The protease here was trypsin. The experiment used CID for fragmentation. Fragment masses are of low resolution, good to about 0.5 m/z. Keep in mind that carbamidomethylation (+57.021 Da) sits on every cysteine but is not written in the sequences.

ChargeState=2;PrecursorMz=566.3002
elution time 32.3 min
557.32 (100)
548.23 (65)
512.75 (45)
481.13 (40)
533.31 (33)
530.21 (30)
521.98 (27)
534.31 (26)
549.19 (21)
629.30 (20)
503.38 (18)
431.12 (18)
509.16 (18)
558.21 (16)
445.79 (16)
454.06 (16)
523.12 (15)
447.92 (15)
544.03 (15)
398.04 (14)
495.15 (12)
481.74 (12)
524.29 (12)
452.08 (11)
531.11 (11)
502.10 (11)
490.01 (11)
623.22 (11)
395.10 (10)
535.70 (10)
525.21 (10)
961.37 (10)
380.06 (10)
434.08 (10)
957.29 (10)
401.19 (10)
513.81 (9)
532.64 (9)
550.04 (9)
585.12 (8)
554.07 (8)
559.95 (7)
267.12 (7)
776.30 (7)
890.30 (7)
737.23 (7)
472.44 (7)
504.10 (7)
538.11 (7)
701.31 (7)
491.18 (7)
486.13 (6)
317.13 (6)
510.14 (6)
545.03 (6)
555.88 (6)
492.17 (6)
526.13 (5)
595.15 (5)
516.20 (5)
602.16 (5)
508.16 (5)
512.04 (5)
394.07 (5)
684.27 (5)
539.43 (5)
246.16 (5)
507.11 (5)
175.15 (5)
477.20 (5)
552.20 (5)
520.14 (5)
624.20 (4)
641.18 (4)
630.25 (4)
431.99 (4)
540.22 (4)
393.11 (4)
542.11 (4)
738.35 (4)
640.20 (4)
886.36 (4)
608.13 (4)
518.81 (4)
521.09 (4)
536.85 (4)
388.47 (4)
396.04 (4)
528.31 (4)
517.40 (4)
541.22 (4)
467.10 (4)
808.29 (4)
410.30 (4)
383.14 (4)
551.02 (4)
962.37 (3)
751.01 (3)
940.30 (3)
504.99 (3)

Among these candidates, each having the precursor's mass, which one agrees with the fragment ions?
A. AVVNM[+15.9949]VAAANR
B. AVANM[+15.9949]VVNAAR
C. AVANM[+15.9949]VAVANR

Candidate B: AVANM[+15.9949]VVNAAR. Totals of matched b and y ions: 10 for A, 17 for B and 13 for C.

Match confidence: secure
Identified fragments:
- 175.15: y1
- 246.16: y2
- 317.13: y3
- 431.12: y4
- 431.99: y4 isotope
- 445.79: y8++
- 481.13: y9++
- 486.13: b5-NH3
- 530.21: y5
- 531.11: y5 isotope
- 557.32: precursor-H2O++
- 585.12: b6-NH3
- 602.16: b6
- 629.30: y6
- 630.25: y6 isotope
- 684.27: b7-NH3
- 701.31: b7
- 776.30: y7
- 886.36: b9
- 890.30: y8
- 940.30: b10-NH3
- 957.29: b10
- 961.37: y9
- 962.37: y9 isotope